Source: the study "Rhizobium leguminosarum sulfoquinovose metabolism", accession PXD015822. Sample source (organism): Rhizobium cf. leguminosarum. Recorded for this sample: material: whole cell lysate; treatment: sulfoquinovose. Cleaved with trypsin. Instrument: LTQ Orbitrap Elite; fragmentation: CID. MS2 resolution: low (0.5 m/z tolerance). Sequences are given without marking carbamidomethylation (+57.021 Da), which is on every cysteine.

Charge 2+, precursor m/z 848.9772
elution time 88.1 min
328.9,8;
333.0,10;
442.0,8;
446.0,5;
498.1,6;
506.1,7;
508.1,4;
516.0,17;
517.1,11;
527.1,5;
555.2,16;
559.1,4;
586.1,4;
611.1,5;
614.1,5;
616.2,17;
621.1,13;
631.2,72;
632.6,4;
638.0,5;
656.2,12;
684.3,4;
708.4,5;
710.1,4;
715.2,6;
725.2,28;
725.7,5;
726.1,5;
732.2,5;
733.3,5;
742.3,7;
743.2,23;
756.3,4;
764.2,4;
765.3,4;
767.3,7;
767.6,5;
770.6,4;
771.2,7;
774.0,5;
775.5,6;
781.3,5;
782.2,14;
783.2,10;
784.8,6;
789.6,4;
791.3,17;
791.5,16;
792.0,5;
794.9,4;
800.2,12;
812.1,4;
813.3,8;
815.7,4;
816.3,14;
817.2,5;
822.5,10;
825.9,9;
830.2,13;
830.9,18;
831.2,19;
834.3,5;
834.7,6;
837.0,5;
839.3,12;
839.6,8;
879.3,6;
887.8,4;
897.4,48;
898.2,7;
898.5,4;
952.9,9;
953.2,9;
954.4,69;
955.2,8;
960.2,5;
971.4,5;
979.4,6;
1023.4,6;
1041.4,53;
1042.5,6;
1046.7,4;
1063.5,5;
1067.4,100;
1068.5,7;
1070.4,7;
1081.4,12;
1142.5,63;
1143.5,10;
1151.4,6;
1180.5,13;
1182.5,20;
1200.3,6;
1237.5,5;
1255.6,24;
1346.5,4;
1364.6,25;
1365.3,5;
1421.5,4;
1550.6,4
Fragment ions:
333.0: y_3+ +GEK
446.0: y_4+ +I
517.1: y_5+ +A
616.2: y_6+ +V
897.4: y_9+ +PAI
954.4: y_10+ +G
1041.4: y_11+ +S
1142.5: y_12+ +T
1255.6: y_13+ +L
742.3: y_15++ +DL
328.9: b_3+ +NVD
442.0: b_4+ +L
555.2: b_5+ +L
656.2: b_6+ +T
743.2: b_7+ +S
1081.4: b_11+
1180.5: b_12+ +V
1364.6: b_14+ +AI
1550.6: b_16+ +GE
1023.4: y_11-H2O+
1237.5: y_13-H2O+
725.2: b_7-H2O+
782.2: b_8-H2O+
1063.5: b_11-H2O+
527.1: a_5+
715.2: a_7+
800.2: b_8+ or y_8+
898.2: y_9+ isotope
1042.5: y_11+ isotope
1143.5: y_12+ isotope
Hits:
* NVDLLTSGPAIVAIGEK: secure, 99%
Elemental formula: C75H129N19O25
Precursor error: -0.5 ppm
Explained intensity: 45%
Bonds covered: 12 of 16
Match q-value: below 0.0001
Protein match: Amidohydrolase (HLI17_22800, A0A7Y2R8E4)
Position in protein: 25-41
Observed mass: 1695.940 Da
Stretches of unproven order: N1-V2, P9-I11, G15-E16